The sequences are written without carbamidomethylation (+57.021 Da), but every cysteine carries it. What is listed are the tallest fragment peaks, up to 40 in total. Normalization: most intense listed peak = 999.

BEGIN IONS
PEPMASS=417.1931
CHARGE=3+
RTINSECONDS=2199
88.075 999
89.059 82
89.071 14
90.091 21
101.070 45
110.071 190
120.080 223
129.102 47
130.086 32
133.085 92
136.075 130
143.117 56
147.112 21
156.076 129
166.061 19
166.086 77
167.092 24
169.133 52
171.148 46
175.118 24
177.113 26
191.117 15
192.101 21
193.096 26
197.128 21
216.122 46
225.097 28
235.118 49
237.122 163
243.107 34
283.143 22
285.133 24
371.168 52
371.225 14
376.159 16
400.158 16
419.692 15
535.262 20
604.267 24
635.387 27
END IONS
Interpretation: TYFPHFDVSH (prob. 85%)
Molecular formula: C60H76N14O16
Intensity explained: 34%
Measured neutral mass: 1248.557 Da
Residues the ladder does not order: T1-F3, F6-V8
Explained peaks: imm. H at 110.071, imm. F at 120.080, imm. Y at 136.075, y1 at 156.076, y2-H2O at 225.097, a2 at 237.122, y2 at 243.107, y6²⁺ at 371.168, HFD internal at 400.158, y7²⁺ at 419.692, y5 at 604.267

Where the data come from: Digestion was done with trypsin. Frag. method: HCD.